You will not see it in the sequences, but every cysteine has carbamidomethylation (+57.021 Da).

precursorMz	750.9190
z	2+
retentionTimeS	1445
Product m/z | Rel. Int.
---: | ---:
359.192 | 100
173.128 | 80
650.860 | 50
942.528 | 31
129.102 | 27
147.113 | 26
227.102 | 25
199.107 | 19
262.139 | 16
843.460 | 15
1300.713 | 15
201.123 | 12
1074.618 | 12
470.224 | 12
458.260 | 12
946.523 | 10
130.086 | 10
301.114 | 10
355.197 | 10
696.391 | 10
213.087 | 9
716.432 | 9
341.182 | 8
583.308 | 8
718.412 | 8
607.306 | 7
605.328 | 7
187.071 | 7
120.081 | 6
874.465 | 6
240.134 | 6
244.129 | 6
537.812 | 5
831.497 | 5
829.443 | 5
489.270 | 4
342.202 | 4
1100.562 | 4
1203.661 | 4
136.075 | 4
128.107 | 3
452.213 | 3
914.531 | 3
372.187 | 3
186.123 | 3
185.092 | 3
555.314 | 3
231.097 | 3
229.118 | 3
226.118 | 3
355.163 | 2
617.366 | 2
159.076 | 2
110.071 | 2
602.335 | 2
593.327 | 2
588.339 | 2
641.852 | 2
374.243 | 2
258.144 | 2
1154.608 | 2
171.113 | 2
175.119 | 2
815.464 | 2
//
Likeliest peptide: SIPEKDILFVPDK
Certainty: 0.99
Also possible: none
Monoisotopic mass: 1499.8235 Da
Precursor mass error: -0.1 ppm
Share of listed intensity explained: 80%
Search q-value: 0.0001
Protein match: Quinolinate synthase (nadA, A3DHX9)
Order not fixed by the main ion series: S1-I2
Matched peaks: y1 = 147.113, y2 = 262.139, y3 = 359.192, y4 = 458.260, y5 = 605.328, y6 = 718.412, y7 = 831.497, y8 = 946.523, y9 = 1074.618, y9^2+ = 537.812, y10 = 1203.661, y10^2+ = 602.335, y11 = 1300.713, y11^2+ = 650.860, b2 = 201.123, b5 = 555.314, y1-18 = 129.102, y1-17 = 130.086, y2-18 = 244.129, y3-18 = 341.182, y10-18^2+ = 593.327, y11-18^2+ = 641.852, a2 = 173.128, internal-PD-28 = 185.092, internal-PE-28 = 199.107, internal-PD = 213.087, internal-PE = 227.102, internal-DI = 229.118, internal-EK-18 = 240.134, internal-EK = 258.144, internal-DIL = 342.202, internal-PEK = 355.197, internal-ILF = 374.243, internal-PEKD = 470.224, internal-DILF = 489.270, internal-PEKDI = 583.308, internal-PEKDIL = 696.391, F immonium = 120.081

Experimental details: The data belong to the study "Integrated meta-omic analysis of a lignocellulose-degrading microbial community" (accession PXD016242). Sample details: organism: SEM1b microbial consortium (Ruminiclostridium thermocellum, Coprothermobacter proteolyticus, Methanothermobacter thermautotrophicus and others); material: cells from culture; medium: spruce cellulose medium; time: 13 h. Digestion protease: trypsin. Acquisition: HCD on Q Exactive.